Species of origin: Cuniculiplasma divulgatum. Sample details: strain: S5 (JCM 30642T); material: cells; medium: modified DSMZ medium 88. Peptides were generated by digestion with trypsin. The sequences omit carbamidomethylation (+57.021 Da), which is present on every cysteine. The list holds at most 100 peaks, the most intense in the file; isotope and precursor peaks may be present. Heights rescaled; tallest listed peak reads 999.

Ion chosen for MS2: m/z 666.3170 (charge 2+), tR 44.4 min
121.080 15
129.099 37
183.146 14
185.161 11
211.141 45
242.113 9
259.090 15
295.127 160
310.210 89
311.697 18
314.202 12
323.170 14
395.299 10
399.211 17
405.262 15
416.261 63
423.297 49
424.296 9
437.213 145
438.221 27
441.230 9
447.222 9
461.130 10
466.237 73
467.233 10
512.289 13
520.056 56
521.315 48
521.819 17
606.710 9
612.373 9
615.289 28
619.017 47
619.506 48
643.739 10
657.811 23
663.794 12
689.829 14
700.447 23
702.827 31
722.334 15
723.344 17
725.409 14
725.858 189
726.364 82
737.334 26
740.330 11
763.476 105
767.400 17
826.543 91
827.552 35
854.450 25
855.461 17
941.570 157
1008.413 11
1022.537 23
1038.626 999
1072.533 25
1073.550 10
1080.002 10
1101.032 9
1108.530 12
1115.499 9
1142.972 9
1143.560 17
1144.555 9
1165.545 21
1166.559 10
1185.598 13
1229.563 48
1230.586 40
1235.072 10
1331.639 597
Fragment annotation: 399.211 [y3]; 512.289 [y4]; 725.409 [y6]; 854.450 [y7]; 1072.533 [y9]; 1143.560 [y10]; 1230.586 [y11]; 242.113 [b3-H2O]; 657.811 [p-NH3(2+)]; 1331.639 [p]; 855.461 [y7 isotope]; 1144.555 [y10 isotope]
Match: TSASMENVISHR, more likely than not, 80%